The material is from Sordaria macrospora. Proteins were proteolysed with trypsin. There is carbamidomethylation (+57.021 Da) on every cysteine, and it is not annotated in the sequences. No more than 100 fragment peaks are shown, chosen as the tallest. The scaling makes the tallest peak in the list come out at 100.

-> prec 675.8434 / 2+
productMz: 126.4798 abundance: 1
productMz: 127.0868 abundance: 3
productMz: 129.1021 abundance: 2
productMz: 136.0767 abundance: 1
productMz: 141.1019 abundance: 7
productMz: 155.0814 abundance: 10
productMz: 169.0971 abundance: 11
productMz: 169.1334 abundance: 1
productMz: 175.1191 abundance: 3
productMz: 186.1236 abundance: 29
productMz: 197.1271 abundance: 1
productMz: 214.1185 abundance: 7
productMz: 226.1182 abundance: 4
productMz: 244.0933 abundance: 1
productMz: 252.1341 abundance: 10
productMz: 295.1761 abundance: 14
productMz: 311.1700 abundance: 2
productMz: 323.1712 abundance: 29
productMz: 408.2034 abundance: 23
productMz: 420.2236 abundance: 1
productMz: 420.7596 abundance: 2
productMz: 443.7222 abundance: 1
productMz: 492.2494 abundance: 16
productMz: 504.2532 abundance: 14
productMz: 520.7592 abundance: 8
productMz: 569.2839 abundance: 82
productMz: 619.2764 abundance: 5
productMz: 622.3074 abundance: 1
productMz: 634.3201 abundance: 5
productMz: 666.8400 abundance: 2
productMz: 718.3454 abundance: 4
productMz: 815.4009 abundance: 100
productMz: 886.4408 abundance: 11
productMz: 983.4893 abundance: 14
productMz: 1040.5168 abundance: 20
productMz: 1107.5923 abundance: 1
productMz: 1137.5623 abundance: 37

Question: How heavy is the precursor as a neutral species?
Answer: The m/z less the proton mass (1.00728), all multiplied by 2, is 1349.672 Da.

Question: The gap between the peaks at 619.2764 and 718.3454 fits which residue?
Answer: The difference is 99.0690, which corresponds to valine (V), residue mass 99.0684.

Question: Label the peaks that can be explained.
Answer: 127.0868 int PG-CO | 141.1019 int PA-CO | 155.0814 int PG | 169.0971 int PA | 169.1334 int VP-CO | 175.1191 y1 | 186.1236 a2 | 197.1271 int VP | 214.1185 b2 | 226.1182 int GPA | 252.1341 int PGP | 311.1700 b3 | 323.1712 int PGPA | 408.2034 y7++ | 420.2236 int PGPAP | 443.7222 y8++ | 492.2494 y9++ | 504.2532 y4 | 520.7592 y10++ | 569.2839 y11++ | 619.2764 y5 | 666.8400 precursor-H2O++ | 718.3454 y6 | 815.4009 y7 | 886.4408 y8 | 983.4893 y9 | 1040.5168 y10 | 1137.5623 y11

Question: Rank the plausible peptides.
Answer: NVPGPAPVDTNNR, 99%

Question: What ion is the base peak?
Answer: m/z 815.4009 is assigned as y7, that is, the last 7 residues (PVDTNNR), charge 1+.

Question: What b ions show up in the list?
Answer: b2 and b3.

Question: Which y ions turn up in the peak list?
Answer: y1, y4, y5, y6, y7, y8, y9, y10 and y11.

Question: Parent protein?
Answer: Zn(2)-C6 fungal-type domain-containing protein (SMACR_01681, A0A8S9A151), residues 62 to 74.